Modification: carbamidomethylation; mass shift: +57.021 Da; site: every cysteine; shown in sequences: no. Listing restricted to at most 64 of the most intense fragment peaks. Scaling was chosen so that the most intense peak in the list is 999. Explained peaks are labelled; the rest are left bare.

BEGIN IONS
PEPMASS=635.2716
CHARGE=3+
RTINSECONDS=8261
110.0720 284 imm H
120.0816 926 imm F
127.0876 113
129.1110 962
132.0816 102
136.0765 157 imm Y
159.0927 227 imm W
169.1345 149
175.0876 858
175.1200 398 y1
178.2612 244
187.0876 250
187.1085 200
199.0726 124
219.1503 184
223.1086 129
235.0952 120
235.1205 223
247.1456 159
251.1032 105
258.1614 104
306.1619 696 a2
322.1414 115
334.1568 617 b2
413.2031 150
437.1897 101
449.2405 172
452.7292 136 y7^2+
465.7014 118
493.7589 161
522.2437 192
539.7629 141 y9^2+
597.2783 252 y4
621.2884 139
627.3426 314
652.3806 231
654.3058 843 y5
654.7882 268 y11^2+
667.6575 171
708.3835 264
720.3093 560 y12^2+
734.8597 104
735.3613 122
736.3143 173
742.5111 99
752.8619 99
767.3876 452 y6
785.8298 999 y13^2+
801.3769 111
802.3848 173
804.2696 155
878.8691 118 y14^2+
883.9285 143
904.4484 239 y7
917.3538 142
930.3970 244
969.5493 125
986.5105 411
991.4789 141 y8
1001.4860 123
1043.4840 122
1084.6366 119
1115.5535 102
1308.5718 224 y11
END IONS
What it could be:
1. FWMMDDSSHIGMQYR (99%)
Error: +4.1 ppm
Matched intensity: 47%
Backbone bonds with an ion: 11 of 14
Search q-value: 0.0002
Source protein: Protein FixC (RHE_PD00226, Q8KLB7)
Residues whose order the peaks leave open: M12-Y14

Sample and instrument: The sample under study is from Rhizobium etli CFN 42. Conditions of this sample: strain: CFN42; material: bacteroids from root nodules; setting: symbiosis with Phaseolus vulgaris; time: 18 days post-inoculation. The protein sample was treated with trypsin for digestion. Acquired on LTQ with HCD.